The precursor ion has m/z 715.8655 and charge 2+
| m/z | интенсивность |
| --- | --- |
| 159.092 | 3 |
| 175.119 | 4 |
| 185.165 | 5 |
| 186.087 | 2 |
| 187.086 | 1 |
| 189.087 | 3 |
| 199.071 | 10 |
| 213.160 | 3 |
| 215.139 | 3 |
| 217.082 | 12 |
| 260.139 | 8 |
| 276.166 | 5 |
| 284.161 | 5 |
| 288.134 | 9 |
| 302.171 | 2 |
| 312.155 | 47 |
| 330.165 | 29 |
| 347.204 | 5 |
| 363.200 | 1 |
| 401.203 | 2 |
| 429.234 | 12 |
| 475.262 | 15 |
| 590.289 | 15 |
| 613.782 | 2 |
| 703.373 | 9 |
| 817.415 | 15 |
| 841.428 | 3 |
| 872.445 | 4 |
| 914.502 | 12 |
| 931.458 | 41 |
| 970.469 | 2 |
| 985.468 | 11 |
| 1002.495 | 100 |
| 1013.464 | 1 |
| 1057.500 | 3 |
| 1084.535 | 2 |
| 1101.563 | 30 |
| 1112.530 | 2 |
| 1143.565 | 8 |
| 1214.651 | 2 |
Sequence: DTLVANNLDQATR, 99%
Modifications: none
Chemical formula: C58H99N19O23
Monoisotopic mass: 1429.7161 Da
Share of listed intensity explained: 85%
Bond coverage: 11 of 12
From protein: Structural maintenance of chromosomes protein 4 (Smc4, Q8CG47)
Residues: 712-724
Taxon: Mus musculus
Precursor neutral mass: 1429.716 Da
Residues the ladder does not order: D1-T2
Ion assignments: 175.119 y1; 185.165 int(LV-CO); 186.087 int(AN); 189.087 a2; 199.071 b2-H2O; 213.160 int(LV); 215.139 int(TL); 217.082 b2; 276.166 y2; 302.171 a3; 312.155 b3-H2O; 330.165 b3; 347.204 y3; 429.234 b4; 475.262 y4; 590.289 y5; 703.373 y6; 817.415 y7; 931.458 y8; 985.468 y9-NH3; 1002.495 y9; 1084.535 b10; 1101.563 y10; 1214.651 y11

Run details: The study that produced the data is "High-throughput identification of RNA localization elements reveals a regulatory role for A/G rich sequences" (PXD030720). Sample: Mus musculus. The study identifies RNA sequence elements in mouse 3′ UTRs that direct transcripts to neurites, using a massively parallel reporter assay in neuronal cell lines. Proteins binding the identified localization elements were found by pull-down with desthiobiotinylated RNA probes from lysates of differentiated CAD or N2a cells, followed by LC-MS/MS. Recorded for this sample: material: RNA pull-down eluate from differentiated neuronal cell lysate; extract: desthiobiotinylated RNA affinity purification. Peptides were generated by digestion with trypsin. What were the spectra measured on? Q Exactive HF. The peak lists were processed by MaxQuant, which moves fragments of known charge to their 1+ m/z.